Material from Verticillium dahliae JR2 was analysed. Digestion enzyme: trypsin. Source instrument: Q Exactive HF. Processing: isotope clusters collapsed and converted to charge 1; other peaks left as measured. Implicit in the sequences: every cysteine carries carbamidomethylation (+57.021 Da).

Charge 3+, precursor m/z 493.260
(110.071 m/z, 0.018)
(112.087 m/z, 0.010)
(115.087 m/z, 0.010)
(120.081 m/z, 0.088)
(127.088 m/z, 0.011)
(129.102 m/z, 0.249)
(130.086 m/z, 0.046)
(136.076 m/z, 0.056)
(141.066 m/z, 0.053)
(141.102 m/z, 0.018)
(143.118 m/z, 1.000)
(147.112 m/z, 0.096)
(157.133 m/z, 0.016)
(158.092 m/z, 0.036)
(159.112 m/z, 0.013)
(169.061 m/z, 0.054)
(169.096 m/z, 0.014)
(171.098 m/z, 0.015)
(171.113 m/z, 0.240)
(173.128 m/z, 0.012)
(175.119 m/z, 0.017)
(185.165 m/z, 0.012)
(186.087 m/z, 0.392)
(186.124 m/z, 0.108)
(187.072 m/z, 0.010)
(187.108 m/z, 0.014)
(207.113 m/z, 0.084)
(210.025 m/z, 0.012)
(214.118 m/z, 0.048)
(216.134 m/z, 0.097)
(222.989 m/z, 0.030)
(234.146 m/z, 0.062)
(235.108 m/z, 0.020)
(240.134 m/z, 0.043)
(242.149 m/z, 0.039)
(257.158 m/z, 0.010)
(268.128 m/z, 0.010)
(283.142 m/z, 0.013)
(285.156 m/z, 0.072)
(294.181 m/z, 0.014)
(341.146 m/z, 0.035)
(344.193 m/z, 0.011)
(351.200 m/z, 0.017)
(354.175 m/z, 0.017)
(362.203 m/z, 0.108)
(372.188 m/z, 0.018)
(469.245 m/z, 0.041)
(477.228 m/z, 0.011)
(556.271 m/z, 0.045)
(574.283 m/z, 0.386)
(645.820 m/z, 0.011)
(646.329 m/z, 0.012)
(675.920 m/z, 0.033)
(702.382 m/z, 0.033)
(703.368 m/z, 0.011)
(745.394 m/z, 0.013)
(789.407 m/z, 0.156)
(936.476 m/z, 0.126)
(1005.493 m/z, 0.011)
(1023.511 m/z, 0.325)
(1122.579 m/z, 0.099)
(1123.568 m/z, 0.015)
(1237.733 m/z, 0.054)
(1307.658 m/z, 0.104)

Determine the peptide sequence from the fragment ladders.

Taking the precursor at m/z 493.260 with its charge of 3+, we get a neutral mass of 1476.758 Da.

y ions, from the C-terminus, starting at water plus a proton (19.018):
y1 147.112: +128.094 = K
y2 234.146: +87.034 = S
y(n) 362.203: +128.057 = a gap that may be Q, or A + G (this step gives no order)
y(n) 477.228: +115.025 = D
y(n) 574.283: +97.055 = P
y(n) 702.382: +128.099 = K
y(n) 789.407: +87.025 = S
y(n) 936.476: +147.069 = F
y(n) 1023.511: +87.035 = S
y(n) 1122.579: +99.068 = V
y(n) 1307.658: +185.079 = a gap that may be A + N, or G + Q (this step gives no order)
Interval from the last y ion to the full peptide (MH+): 170.11 = a gap that may be A + V, or G + L/I (this step gives no order)

The b ions, taken from the N-terminus, build up from a proton (1.007):
b2 171.113: +170.106 = a gap that may be A + V, or G + L/I (this step gives no order)
b3 242.149: +71.036 = A

Given the precursor mass, the b ion at 242.149 and the y ion at 1122.579 break bonds that are 114.04 apart: N

Putting the steps together: [gap 170.106]ANVSFSKPD[gap 128.057]SK. This is not a full sequence.

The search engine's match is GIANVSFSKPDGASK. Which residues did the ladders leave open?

170.106 = GI (calculated 170.106)
128.057 = GA (calculated 128.059)
Whole peptide: calculated 1476.757 Da, measured 1476.758.

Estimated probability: 0.99
Labelled peaks: {"y1": 147.11, "y2": 234.15, "y4": 362.20, "y5": 477.23, "y6": 574.28, "y7": 702.38, "y8": 789.41, "y9": 936.48, "y10": 1023.51, "y11": 1122.58, "y13": 1307.66, "b2": 171.11, "b3": 242.15, "y1-H2O": 129.10, "y1-NH3": 130.09, "y2-H2O": 216.13, "y4-H2O": 344.19, "y6-H2O": 556.27, "y10-H2O": 1005.49, "y13-NH3²⁺": 645.82, "a2": 143.12, "internal AN-CO": 158.09, "internal VS-CO": 159.11, "internal VS-H2O": 169.10, "internal AN": 186.09, "internal NV-CO": 186.12, "internal VS": 187.11, "internal SF-CO": 207.11, "internal NV": 214.12, "internal SF": 235.11, "internal ANV": 285.16, "internal PDGA": 341.15, "internal ANVS": 372.19, "immonium F": 120.08}